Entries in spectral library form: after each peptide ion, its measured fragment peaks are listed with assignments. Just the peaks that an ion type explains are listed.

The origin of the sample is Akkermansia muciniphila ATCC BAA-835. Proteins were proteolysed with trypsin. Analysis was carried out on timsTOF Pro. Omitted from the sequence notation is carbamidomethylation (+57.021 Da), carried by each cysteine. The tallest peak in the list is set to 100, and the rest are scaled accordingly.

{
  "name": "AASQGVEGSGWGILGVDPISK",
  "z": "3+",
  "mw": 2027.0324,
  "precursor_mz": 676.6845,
  "mz": [340.161, 358.173, 369.178, 385.210, 415.193, 444.280, 486.266, 496.250, 514.259, 559.306, 643.300, 658.374, 715.396, 769.343, 826.366, 827.421, 828.480, 844.375, 941.564, 998.585, 1002.465, 1012.445, 1030.457, 1059.488, 1069.464, 1087.478, 1182.543, 1184.659, 1200.562, 1370.668, 1514.774],
  "intensity": [2, 2, 2, 2, 3, 22, 2, 3, 7, 11, 6, 12, 100, 2, 5, 2, 69, 7, 4, 8, 4, 2, 4, 3, 8, 27, 4, 1, 10, 1, 2],
  "label": ["b4-18", "b4", "internal-GVDP", "internal-LGVD", "b5", "y4", "a6", "b6-18", "b6", "y5", "b7", "y6", "y7", "b9-18", "b10-18", "y17-17^2", "y8", "b10", "y9", "y10", "a11", "b11-18", "b11", "a12", "b12-18", "b12", "b13-18", "y11", "b13", "b15", "y15"]
}
ID confidence: very strong, 99%

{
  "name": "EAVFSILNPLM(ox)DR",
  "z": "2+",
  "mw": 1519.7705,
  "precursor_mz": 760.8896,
  "mz": [201.089, 282.145, 300.155, 429.215, 437.180, 447.223, 506.262, 516.243, 534.260, 550.267, 602.317, 629.321, 647.318, 660.857, 661.360, 742.417, 751.893, 810.442, 874.436, 987.515, 1074.554, 1221.622],
  "intensity": [12, 8, 12, 6, 9, 16, 6, 23, 11, 4, 4, 34, 100, 6, 8, 6, 8, 10, 49, 17, 42, 36],
  "label": ["b2", "b3-18", "b3", "b4-18", "y3", "b4", "a5", "b5-18", "b5", "y4", "y10-18^2", "b6-18", "y5", "y11^2", "y11^2 iso1", "b7-18", "precursor-18^2", "y7-64", "y7", "y8", "y9", "y10"]
}
ID confidence: very strong, 99%

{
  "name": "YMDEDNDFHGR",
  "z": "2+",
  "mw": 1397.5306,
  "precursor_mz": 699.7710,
  "mz": [267.116, 369.201, 495.210, 539.179, 618.234, 654.206, 690.761, 745.336, 860.358, 1104.429, 1398.534],
  "intensity": [5, 2, 2, 2, 1, 3, 7, 1, 7, 12, 100],
  "label": ["a2", "y3", "y8^2", "b4", "y10^2", "b5", "precursor-18^2", "y6", "y7", "y9", "precursor"]
}
ID confidence: very strong, 99%

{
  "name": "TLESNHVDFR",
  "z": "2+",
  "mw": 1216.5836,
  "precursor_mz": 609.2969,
  "mz": [322.187, 337.170, 344.184, 420.191, 429.192, 431.210, 493.226, 502.231, 536.283, 558.771, 600.296, 673.341, 682.315, 753.382, 781.376, 874.409, 896.411, 985.442, 1003.457, 1098.516, 1217.587],
  "intensity": [19, 2, 2, 1, 1, 2, 5, 11, 9, 4, 2, 7, 2, 1, 2, 16, 9, 10, 10, 3, 100],
  "label": ["y2", "y5^2", "b3", "y3-17", "y7-17^2", "b4", "y8-18^2", "y8^2", "y4", "y9^2", "precursor-18^2", "y5", "b6", "a7", "b7", "y7", "b8", "y8-18", "y8", "y9-18", "precursor"]
}
ID confidence: very strong, 99%